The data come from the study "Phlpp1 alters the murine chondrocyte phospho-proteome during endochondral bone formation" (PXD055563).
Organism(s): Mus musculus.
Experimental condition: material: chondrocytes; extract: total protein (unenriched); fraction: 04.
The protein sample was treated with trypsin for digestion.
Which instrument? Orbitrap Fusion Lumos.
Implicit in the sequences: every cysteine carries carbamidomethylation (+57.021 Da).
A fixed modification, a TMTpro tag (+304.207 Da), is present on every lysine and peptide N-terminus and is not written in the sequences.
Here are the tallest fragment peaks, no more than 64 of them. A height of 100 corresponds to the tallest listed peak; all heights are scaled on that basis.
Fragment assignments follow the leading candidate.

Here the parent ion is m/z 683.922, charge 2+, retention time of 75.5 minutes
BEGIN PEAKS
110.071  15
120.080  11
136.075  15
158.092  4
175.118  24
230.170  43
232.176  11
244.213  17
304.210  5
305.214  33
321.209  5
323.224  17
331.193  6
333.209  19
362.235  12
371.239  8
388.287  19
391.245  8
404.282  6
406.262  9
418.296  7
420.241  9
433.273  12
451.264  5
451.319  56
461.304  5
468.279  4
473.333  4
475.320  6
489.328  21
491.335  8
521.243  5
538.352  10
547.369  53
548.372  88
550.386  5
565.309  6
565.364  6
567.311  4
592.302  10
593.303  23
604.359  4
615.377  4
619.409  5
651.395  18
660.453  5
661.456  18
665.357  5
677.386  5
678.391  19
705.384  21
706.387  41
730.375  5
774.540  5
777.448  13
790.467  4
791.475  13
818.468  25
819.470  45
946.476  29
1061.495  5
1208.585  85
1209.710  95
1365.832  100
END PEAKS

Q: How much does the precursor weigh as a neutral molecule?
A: A neutral mass of 1365.829 Da follows from (m/z − 1.00728) × 2.

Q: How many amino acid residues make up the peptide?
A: It contains 7 residues.

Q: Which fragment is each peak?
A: 451.319 -> y1+ | 548.372 -> y2+ | 661.456 -> y3+ | 774.540 -> y4+ | 362.235 -> b1+ | 433.273 -> b2+ | 593.303 -> b3+ | 706.387 -> b4+ | 819.470 -> b5+ | 565.309 -> a3+ | 678.391 -> a4+ | 791.475 -> a5+ | 305.214 -> whole tag

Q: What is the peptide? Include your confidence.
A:
1. GACLLPK | 99%

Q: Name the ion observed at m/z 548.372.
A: m/z 548.372 is labelled y2+, which refers to the last 2 residues (PK), charge 1+.